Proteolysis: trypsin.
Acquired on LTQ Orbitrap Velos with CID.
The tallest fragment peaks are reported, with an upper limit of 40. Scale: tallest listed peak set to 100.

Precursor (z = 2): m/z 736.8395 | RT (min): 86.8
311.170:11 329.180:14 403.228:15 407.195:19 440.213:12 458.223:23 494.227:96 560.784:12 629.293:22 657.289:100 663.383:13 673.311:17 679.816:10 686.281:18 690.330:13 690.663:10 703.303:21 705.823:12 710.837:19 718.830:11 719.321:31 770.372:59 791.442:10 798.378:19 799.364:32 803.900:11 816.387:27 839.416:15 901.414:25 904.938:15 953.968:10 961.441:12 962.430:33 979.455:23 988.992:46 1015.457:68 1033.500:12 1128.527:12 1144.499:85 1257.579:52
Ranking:
1. NTLENMIYSMEK	99%
Mods: none; Precursor error: -2.9 ppm; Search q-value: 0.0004
Ions assigned: 311.170 -> b3-H2O, 329.180 -> b3, 407.195 -> y3, 440.213 -> b4-H2O, 458.223 -> b4, 494.227 -> y4, 629.293 -> y10^2+, 657.289 -> y5, 679.816 -> y11^2+, 686.281 -> b6-NH3, 703.303 -> b6, 770.372 -> y6, 798.378 -> b7-H2O, 799.364 -> b7-NH3, 816.387 -> b7, 901.414 -> y7, 961.441 -> b8-H2O, 962.430 -> b8-NH3, 979.455 -> b8, 1015.457 -> y8, 1144.499 -> y9, 1257.579 -> y10